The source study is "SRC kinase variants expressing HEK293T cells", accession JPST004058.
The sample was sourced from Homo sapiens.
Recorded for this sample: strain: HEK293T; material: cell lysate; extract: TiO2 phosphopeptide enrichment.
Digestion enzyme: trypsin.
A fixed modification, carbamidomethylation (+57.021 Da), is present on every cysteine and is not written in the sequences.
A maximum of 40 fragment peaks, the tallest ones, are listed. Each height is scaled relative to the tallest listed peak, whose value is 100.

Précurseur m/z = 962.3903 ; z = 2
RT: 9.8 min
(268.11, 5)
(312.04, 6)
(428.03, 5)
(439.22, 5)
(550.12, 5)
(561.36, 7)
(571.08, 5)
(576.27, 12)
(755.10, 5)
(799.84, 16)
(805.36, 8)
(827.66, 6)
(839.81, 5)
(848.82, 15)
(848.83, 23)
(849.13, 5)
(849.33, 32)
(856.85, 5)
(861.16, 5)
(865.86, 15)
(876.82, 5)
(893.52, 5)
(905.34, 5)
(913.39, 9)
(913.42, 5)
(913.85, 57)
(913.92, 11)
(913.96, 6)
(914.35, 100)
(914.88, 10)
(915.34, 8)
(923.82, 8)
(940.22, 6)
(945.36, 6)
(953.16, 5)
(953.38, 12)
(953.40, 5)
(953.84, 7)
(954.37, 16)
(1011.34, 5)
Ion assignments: {"y11+": 805.36, "y24++": 848.82, "b5+": 439.22, "y24-H3PO4++": 799.84, "y24-H2O++": 839.81, "precursor-H3PO4++": 913.39, "precursor-H2O++": 953.38}
Candidate sequences:
1. QVPGGGGGGGS[Phospho]GGGGGSGGGGSGGGR | 35%
2. QVPGGGGGGGSGGGGGSGGGGS[Phospho]GGGR | 15%
3. QVPGGGGGGGSGGGGGS[Phospho]GGGGSGGGR | 5%
Measured neutral mass: 1922.766 Da